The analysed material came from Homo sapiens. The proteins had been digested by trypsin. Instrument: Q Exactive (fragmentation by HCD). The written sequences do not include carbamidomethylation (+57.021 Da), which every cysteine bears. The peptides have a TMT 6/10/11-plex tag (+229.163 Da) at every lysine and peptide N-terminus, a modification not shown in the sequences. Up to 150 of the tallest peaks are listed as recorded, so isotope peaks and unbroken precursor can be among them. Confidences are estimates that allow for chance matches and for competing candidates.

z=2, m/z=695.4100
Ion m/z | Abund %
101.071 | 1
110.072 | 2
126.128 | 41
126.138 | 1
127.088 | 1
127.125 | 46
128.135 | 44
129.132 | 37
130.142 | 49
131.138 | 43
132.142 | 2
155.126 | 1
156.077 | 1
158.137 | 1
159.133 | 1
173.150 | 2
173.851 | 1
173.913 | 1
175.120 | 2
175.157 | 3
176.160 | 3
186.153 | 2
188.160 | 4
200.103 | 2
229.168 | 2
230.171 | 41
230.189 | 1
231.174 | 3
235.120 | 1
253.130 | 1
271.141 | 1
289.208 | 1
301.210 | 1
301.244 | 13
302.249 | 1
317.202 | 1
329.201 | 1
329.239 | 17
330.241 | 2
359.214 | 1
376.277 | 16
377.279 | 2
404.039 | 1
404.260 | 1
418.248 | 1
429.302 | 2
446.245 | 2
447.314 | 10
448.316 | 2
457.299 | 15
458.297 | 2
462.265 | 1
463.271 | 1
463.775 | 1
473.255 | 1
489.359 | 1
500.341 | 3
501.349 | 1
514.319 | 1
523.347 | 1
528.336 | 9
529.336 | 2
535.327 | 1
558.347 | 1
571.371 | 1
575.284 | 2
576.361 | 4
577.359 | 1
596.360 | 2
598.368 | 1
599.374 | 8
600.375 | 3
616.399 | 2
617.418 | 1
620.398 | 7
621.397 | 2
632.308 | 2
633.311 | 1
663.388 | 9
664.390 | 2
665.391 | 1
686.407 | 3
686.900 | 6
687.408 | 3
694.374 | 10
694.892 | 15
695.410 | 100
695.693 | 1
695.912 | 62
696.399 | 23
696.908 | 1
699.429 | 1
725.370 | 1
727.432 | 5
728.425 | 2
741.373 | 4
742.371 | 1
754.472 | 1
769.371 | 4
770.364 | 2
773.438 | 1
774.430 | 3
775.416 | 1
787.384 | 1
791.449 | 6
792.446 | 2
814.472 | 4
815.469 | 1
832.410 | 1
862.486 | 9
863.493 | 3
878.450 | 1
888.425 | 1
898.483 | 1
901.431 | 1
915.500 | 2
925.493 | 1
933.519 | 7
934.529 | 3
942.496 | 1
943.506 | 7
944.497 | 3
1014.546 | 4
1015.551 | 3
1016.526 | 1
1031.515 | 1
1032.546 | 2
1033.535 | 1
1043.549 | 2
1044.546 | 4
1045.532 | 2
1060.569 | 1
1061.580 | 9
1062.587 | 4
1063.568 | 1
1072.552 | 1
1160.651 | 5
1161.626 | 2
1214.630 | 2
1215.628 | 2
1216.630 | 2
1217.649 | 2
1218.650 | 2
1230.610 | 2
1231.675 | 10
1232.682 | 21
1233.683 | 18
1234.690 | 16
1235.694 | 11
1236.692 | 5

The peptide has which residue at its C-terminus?
Lysine, i.e. K.

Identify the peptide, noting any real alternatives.
VQAAQSEAK
Confidence in the match: 0.99

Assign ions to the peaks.
376.28 [y1], 447.31 [y2], 576.36 [y3], 663.39 [y4], 791.45 [y5], 862.49 [y6], 933.52 [y7], 1061.58 [y8], 329.24 [b1], 457.30 [b2], 528.34 [b3], 599.37 [b4], 727.43 [b5], 814.47 [b6], 943.51 [b7], 1014.55 [b8], 558.35 [y3-H2O], 773.44 [y5-H2O], 1044.55 [y8-NH3], 925.49 [b7-H2O], 301.24 [a1], 429.30 [a2], 500.34 [a3], 686.41 [precursor-H2O++], 686.90 [precursor-NH3++], 695.41 [precursor++], 200.10 [QA internal], 271.14 [QAA internal], 101.07 [Q immonium], 230.17 [whole tag], 126.13 [tag reporter], 127.13 [tag reporter], 128.14 [tag reporter], 129.13 [tag reporter], 130.14 [tag reporter], 131.14 [tag reporter], 132.14 [tag reporter 13C], 231.17 [whole tag 13C], 302.25 [a1 13C], 330.24 [b1 13C], 377.28 [y1 13C], 448.32 [y2 13C], 458.30 [b2 13C], 501.35 [a3 13C], 529.34 [b3 13C], 577.36 [y3 13C], 600.38 [b4 13C], 664.39 [y4 13C], 665.39 [y4 13C2], 687.41 [precursor-NH3++ 13C], 695.91 [precursor++ 13C], 792.45 [y5 13C], 815.47 [b6 13C], 863.49 [y6 13C], 934.53 [y7 13C], 1015.55 [b8 13C], 1062.59 [y8 13C]

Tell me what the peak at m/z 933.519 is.
m/z 933.519 corresponds to y7, i.e. the last 7 residues (AAQSEAK), charge 1+.

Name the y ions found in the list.
y1, y2, y3, y4, y5, y6, y7 and y8.